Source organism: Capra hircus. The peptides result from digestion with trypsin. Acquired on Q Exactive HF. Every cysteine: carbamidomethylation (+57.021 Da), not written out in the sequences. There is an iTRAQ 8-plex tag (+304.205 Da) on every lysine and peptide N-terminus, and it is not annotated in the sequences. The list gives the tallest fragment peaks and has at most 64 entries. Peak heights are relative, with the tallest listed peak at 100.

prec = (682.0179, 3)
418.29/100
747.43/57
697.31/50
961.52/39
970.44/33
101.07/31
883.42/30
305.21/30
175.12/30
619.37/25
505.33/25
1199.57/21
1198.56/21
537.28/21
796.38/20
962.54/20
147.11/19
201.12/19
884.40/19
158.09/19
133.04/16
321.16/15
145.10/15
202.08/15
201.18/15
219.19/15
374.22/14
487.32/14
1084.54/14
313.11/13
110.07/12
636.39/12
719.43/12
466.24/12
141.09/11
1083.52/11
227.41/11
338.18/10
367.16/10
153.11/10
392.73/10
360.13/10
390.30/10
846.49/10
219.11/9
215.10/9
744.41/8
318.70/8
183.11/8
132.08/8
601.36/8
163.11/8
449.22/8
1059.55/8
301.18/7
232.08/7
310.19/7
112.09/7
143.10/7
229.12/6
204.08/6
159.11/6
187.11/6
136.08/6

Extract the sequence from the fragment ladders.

The precursor sits at m/z 682.0179 with charge 3+, so the neutral mass is 2043.032 Da.

y series, read from the C-terminus, beginning at water plus a proton (19.018):
y1 175.12: +156.10 = R
y2 338.18: +163.06 = Y
y3 466.24: +128.06 = Q
y4 537.28: +71.04 = A
y5 697.31: +160.03 = C(+57.02)
y6 796.38: +99.07 = V
y7 883.42: +87.04 = S
y8 970.44: +87.02 = S
y9 1083.52: +113.08 = L/I
y10 1198.56: +115.04 = D
Going from the last y ion to the whole peptide (MH+): 845.48 = an unassigned stretch

b ladder, starting at 1.007 for a proton, read from the N-terminus:
b1 418.29: +417.28 = L/I with the terminal +304.21
b2 505.33: +87.04 = S
b3 619.37: +114.04 = N
b4 747.43: +128.06 = Q
b5 846.49: +99.06 = V
b6 961.52: +115.03 = D

The peptide comes out as ISNQVDLSSVCAQYR, calculated mass 2043.036 Da. Telling L from I takes more than these masses.

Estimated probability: 0.99
Marked peaks: b1 418.29, b4 747.43, y5 697.31, b6 961.52, y8 970.44, immonium Q 101.07, y7 883.42, y1 175.12, b3 619.37, b2 505.33, y10 isotope 1199.57, y10 1198.56, y4 537.28, y6 796.38, int. LS 201.12, y1-NH3 158.09, immonium C(cam) 133.04, y2-NH3 321.16, int. SN 202.08, b2-H2O 487.32, a4 719.43, y3 466.24, y9 1083.52, y2 338.18, int. CAQ 360.13, a1 390.30, b5 846.49, int. VD 215.10, int. LS-H2O 183.11, b3-H2O 601.36, y3-NH3 449.22, int. CA 232.08, immonium R-NH3 112.09, int. DL 229.12, int. CA-CO 204.08, int. SV-CO 159.11, int. SV 187.11, immonium Y 136.08